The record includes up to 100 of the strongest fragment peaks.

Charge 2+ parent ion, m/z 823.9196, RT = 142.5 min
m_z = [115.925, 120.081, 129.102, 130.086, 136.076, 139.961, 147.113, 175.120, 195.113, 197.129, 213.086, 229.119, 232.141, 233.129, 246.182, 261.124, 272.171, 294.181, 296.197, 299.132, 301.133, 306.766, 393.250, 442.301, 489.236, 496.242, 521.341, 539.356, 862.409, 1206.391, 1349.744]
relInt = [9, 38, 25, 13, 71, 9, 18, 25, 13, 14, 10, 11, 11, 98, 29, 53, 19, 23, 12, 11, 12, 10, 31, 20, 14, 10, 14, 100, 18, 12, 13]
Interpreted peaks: 147.113 is y1 | 246.182 is y2 | 442.301 is y4 | 539.356 is y5 | 261.124 is b2 | 489.236 is b4 | 129.102 is y1-18 | 130.086 is y1-17 | 233.129 is a2 | 195.113 is internal PP | 197.129 is internal PV | 213.086 is internal DP | 229.119 is internal LD | 294.181 is internal PPV | 296.197 is internal PVV | 393.250 is internal PPVV | 120.081 is Imm-F | 136.076 is Imm-Y
Call: PYLDVEEFDPPVVK
Estimated confidence: 90%
Could also be: -
PTMs: none | Backbone bonds with an ion: 6 of 13 | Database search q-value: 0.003 | Observed mass: 1645.825 Da

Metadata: Organism(s): Chlamydomonas reinhardtii. The study characterises the ciliary glycocalyx of Chlamydomonas reinhardtii, whose main component is the mucin-like glycoprotein FMG1B, using cryo-EM, cryo-ET and proteomics, and compares wild type with fmg1b and fmg1a-fmg1b mutants. The runs deposited here are in-source CID LC-MS/MS analyses of isolated cilia from the wild-type strain, used to identify N-glycosites of FMG1B. Experimental condition: strain: M32; genotype: wild type; material: isolated cilia. The peptides result from digestion with trypsin. Peptides were fragmented with HCD and the spectra were recorded on Q Exactive HF.